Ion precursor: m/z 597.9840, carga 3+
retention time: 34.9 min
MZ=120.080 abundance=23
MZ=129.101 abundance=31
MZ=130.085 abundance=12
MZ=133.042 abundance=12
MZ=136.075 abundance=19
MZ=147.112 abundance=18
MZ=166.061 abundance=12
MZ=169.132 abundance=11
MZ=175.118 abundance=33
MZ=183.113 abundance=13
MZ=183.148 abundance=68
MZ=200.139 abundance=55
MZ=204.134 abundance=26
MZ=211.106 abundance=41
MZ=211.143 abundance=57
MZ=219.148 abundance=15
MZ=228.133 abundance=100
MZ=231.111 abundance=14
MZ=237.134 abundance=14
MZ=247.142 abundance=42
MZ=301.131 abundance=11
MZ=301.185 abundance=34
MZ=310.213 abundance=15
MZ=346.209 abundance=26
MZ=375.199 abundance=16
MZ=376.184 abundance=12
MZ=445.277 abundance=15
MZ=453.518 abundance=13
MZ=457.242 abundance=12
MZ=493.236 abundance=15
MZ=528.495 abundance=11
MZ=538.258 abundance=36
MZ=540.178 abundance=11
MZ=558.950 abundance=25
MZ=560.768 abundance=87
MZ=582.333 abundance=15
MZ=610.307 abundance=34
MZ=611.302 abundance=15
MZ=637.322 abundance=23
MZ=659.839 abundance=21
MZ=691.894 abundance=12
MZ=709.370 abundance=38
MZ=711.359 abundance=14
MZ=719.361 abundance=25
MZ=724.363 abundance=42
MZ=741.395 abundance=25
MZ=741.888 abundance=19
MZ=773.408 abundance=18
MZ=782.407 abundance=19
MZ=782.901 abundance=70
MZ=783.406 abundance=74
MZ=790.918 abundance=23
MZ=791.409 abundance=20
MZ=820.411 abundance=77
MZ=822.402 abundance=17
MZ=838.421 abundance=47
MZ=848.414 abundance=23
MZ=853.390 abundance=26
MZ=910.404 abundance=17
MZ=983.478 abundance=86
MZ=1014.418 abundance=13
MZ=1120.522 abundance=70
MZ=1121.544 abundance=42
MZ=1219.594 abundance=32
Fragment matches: 120.080 (imm. F), 136.075 (imm. Y), 175.118 (y1), 200.139 (a2), 211.106 (b2-NH3), 219.148 (internal FV-CO), 228.133 (b2), 237.134 (internal VH), 247.142 (internal FV), 346.209 (internal FVV), 375.199 (b3), 445.277 (internal FVVV), 457.242 (b4-NH3), 560.768 (y9^2), 610.307 (y10^2), 659.839 (y11^2), 709.370 (y12^2), 719.361 (y6), 782.901 (y13^2), 783.406 (y13^2 iso1), 820.411 (y7), 838.421 (y14-NH3^2), 983.478 (y8), 1120.522 (y9), 1219.594 (y10)
Match: VQFVVVHYTSTNLER, probability 99%
Calculated monoisotopic mass: 1790.9315 Da
Precursor error: -0.8 ppm
Bonds covered: 9 of 14
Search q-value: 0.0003
Neutral mass: 1790.930 Da

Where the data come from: The digest was prepared with trypsin. Tandem mass spectra were obtained on Orbitrap Exploris 480 by means of HCD fragmentation.